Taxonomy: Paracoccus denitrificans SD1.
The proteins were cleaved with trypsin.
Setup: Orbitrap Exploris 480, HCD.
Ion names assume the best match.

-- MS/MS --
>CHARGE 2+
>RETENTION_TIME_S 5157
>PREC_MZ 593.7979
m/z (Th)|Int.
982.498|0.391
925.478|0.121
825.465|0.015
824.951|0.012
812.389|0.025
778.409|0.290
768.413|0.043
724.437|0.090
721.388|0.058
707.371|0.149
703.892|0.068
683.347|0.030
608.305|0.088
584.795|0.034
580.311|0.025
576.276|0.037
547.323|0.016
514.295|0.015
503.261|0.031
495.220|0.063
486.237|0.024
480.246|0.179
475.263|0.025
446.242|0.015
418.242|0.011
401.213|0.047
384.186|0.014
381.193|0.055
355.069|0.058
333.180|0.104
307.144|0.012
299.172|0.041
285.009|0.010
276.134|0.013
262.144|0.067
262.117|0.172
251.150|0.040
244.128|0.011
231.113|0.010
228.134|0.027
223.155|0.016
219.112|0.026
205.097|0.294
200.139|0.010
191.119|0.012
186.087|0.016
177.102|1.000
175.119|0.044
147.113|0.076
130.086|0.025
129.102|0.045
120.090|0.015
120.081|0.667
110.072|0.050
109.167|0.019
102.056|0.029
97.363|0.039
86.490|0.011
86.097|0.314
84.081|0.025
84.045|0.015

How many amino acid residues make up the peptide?
11 residues in total.

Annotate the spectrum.
y1 at 147.113; y3 at 333.180; y4 at 480.246; y6 at 707.371; y7 at 778.409; y8 at 925.478; y9 at 982.498; b2 at 205.097; b3 at 262.117; y1-H2O at 129.102; y1-NH3 at 130.086; y2-H2O at 244.128; y7-NH3++ at 381.193; a2 at 177.102; prec-H2O++ at 584.795; internal AN at 186.087; internal FA-CO at 191.119; internal NI-CO at 200.139; internal FA at 219.112; internal NI at 228.134; internal GFA at 276.134; internal ANI at 299.172; internal FANI at 446.242; immonium K-NH3 at 84.081; immonium L/I at 86.097; immonium F at 120.081

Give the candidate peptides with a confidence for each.
GFGFANIFADK - 0.99

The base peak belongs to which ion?
For m/z 177.102, the assignment is a2: the first 2 residues (GF), charge 1+, minus CO.

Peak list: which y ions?
y1, y3, y4, y6, y7, y8 and y9.

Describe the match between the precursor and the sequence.
The theoretical m/z is 593.7982, which gives an error of -0.5 ppm.